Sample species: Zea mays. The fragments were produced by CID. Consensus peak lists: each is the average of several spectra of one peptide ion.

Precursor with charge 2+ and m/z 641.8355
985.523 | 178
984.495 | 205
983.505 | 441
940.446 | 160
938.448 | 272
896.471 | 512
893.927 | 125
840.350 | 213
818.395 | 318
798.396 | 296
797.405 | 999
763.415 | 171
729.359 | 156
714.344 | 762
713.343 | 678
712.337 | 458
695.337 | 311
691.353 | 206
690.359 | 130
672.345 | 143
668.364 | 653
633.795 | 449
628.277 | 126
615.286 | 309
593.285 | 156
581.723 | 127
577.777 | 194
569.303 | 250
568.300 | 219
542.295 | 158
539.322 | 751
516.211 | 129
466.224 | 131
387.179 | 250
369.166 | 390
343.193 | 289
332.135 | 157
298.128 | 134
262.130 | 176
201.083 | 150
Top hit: AEVSVEEPAPVR
P(correct): 0.99
Also possible: -
PTMs: none | Chemical formula: C55H91N15O20 | Calculated monoisotopic mass: 1281.6565 Da | Intensity explained: 42% | Cleavages seen: 6 of 11
Labelled peaks: y5 (539.322), y6 (668.364), y7 (797.405), y8 (896.471), y9 (983.505), b2 (201.083), b4 (387.179), b6 (615.286), b4-18 (369.166), y7 isotope (798.396), y9 isotope (984.495)